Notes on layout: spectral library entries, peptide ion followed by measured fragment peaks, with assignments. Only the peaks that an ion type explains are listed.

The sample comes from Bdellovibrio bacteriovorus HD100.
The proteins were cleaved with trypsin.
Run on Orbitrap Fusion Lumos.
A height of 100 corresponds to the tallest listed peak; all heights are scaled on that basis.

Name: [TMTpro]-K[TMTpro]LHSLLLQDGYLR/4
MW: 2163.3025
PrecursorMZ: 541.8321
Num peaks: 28
110.071 53 imm(H)
242.151 3 int. LQ
244.092 2 int. QD
251.151 2 int. LH
271.176 6 y2-NH3
288.203 5 y2
329.891 60 b3+++
358.902 100 b4+++
396.596 26 b5+++
425.804 83 b2++
434.290 8 b6+++
494.333 49 b3++
508.287 69 y4
528.844 27 b4-H2O++
537.849 69 b4++
585.386 12 b5-H2O++
594.391 36 b5++
623.314 38 y5
650.933 24 b6++
733.362 3 y6-H2O
734.347 24 y6-NH3
751.372 52 y6
847.432 3 y7-NH3
864.456 43 y7
977.541 15 y8
1090.621 2 y9
1091.632 3 y9 iso1
1177.659 2 y10
Confidence: 99%

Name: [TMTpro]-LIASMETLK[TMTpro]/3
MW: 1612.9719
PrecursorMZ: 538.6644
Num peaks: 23
215.139 2 int. TL
219.080 3 int. SM
261.090 6 int. ME
282.706 3 y2++
305.214 9 whole tag
390.303 6 a1
418.298 30 b1
451.319 100 y1
531.382 31 b2
564.403 33 y2
602.419 43 b3
665.451 22 y3
671.440 36 b4-H2O
689.450 64 b4
776.481 6 y4-H2O
792.496 3 a5
794.490 5 y4
802.479 10 b5-H2O
820.491 16 b5
907.527 1 y5-H2O
949.534 9 b6
1032.568 7 b7-H2O
1050.581 3 b7
Confidence: 99%

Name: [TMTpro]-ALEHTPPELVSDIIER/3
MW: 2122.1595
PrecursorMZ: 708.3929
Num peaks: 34
110.071 36 imm(H)
227.102 17 int. PE
305.214 11 whole tag
324.154 10 int. PPE
340.186 14 int. PEL
348.257 4 a1
369.216 5 b4-H2O++
376.251 27 b1
378.222 44 b4++
428.745 21 b5++
437.239 9 int. PPEL
489.335 27 b2
530.328 32 y4
536.307 5 int. PPELV
585.820 20 y10++
590.380 10 a3
618.376 100 b3
634.347 64 y11++
634.848 84 y11++ iso1
645.354 7 y5
702.723 24 precursor-NH3+++
727.440 13 a4
732.387 32 y6
755.436 45 b4
813.446 10 y7-H2O
828.488 13 a5
831.455 28 y7
856.484 20 b5
944.541 31 y8
1055.574 4 y9-H2O
1073.580 21 y9
1170.633 59 y10
1267.687 49 y11
1268.689 53 y11 iso1
Confidence: 99%